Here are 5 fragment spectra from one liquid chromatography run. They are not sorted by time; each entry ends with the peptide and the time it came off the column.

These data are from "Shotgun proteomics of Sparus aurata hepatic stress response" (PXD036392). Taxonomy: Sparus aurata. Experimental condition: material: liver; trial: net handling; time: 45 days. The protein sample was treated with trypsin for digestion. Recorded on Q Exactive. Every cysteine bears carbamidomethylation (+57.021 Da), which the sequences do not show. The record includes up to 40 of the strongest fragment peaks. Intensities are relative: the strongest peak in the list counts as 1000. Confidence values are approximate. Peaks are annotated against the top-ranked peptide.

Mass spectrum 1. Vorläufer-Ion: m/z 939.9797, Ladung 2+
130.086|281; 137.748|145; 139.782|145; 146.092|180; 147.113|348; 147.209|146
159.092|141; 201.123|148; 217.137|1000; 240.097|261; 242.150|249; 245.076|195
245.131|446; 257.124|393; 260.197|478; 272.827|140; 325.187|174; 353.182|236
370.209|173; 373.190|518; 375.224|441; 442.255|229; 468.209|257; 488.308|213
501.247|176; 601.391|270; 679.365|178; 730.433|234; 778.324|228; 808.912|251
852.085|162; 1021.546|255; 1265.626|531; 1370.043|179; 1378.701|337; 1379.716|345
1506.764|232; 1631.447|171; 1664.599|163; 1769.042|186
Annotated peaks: a2 at 217.137, y10 at 1265.626, b3 at 373.190, y2 at 260.197, b2 at 245.131, y3 at 375.224, internal-QQ at 257.124, y1 at 147.113, y11 iso1 at 1379.716, y11 at 1378.701, y1-NH3 at 130.086, y5 at 601.391, y8 at 1021.546, y13-H2O 2+ at 808.912, internal-LQ at 242.150, y6 at 730.433, y12 at 1506.764, y4 at 488.308, internal-DE at 245.076, b4 at 501.247, internal-LQQ at 370.209
Leading candidate: MLQQLDEYQELLDIK
Assignment confidence: near certain
Lower-ranked matches: none close
Elution time: 139.2 minutes

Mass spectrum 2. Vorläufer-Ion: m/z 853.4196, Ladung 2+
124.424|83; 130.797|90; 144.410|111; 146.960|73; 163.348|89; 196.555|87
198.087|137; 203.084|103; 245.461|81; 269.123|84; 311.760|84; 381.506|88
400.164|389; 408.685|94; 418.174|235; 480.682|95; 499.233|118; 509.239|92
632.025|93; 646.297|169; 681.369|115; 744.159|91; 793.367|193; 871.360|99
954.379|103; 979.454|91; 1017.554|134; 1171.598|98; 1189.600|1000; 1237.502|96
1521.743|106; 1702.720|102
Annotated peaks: y10 at 1189.600, b4-H2O at 400.164, b4 at 418.174, y6 at 793.367, y5 at 646.297, b5-H2O at 499.233, internal-PLSVFH at 681.369, b2 at 203.084, y10-H2O at 1171.598, y4 at 509.239, y8 at 979.454
Leading candidate: MANTVPLSVFHCTTK
Assignment confidence: near certain
Lower-ranked matches: none close
Elution time: 71.7 minutes

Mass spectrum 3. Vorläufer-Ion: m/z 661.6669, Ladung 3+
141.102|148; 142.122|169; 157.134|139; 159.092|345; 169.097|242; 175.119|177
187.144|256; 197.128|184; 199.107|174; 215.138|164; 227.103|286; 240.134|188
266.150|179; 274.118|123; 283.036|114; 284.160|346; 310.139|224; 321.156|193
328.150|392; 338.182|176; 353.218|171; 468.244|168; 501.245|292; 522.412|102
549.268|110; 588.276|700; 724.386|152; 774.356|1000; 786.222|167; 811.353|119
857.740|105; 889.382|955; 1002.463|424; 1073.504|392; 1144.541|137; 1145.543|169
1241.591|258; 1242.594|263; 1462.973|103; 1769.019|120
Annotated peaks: y5 at 774.356, y6 at 889.382, y4 at 588.276, y7 at 1002.463, internal-PET at 328.150, y8 at 1073.504, b3-H2O at 284.160, imm W at 159.092, y3 at 501.245, internal-PE at 227.103, y10 iso1 at 1242.594, y10 at 1241.591, a2 at 187.144, internal-PA at 169.097, internal-PET-H2O at 310.139, y2-NH3 at 321.156, internal-PAA at 240.134, b2-H2O at 197.128, y1 at 175.119, y2 at 338.182, internal-TP at 199.107, internal-PAAI at 353.218, y9 iso1 at 1145.543, internal-PAAID at 468.244, b2 at 215.138, b7-H2O at 724.386, internal-PA-CO at 141.102, y9 at 1144.541, internal-WS at 274.118
Leading candidate: LTSLPETPAAIDWSYYR
Assignment confidence: near certain
Lower-ranked matches: none close
Elution time: 126.2 minutes

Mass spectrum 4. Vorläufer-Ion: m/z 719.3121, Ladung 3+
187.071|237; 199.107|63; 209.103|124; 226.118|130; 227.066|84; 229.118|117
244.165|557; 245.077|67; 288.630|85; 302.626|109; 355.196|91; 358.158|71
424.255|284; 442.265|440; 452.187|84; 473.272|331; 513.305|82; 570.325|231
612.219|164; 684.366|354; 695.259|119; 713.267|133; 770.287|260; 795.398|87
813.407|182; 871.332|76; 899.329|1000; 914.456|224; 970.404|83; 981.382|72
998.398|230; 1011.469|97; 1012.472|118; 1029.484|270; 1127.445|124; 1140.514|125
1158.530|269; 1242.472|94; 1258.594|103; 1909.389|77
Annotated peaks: b8 at 899.329, y2 at 244.165, y4 at 442.265, y7 at 684.366, y4-H2O at 424.255, y10 at 1029.484, y11 at 1158.530, b7 at 770.287, internal-GE at 187.071, y6 at 570.325, b9 at 998.398, y9 at 914.456, y8 at 813.407, b5 at 612.219, b6 at 713.267, internal-GAP at 226.118, y11-H2O at 1140.514, b10 at 1127.445, b2 at 209.103, b6-H2O at 695.259, y10-H2O iso1 at 1012.472, internal-EV at 229.118, y10-H2O at 1011.469, b11 at 1242.472, y8-H2O at 795.398, internal-ED-H2O at 227.066, b4 at 452.187, a9 at 970.404, y5 at 513.305, a8 at 871.332, internal-EVE at 358.158, internal-ED at 245.077, internal-PT at 199.107
Leading candidate: HAENCTGEVEDTENGAPTPK
Assignment confidence: near certain
Lower-ranked matches: none close
Elution time: 23.3 minutes

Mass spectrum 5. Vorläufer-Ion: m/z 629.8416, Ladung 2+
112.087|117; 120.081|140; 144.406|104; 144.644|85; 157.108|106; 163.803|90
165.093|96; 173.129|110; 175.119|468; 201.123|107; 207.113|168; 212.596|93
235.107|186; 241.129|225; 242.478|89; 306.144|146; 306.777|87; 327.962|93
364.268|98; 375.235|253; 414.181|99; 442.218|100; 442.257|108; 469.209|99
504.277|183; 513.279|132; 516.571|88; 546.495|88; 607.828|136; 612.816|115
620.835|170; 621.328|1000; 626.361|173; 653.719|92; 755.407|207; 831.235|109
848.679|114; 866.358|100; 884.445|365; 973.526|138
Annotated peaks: prec-NH3 2+ at 621.328, y1 at 175.119, b7 at 884.445, y3 at 375.235, b6 at 755.407, y4 at 504.277, b5 at 626.361, prec-H2O 2+ at 620.835, y8 at 973.526, b4 at 513.279, imm R-NH3 at 112.087, internal-VT-CO at 173.129, internal-VT at 201.123, y1-H2O at 157.108
Leading candidate: RENLLEEVTR
Assignment confidence: near certain
Lower-ranked matches: none close
Elution time: 57.8 minutes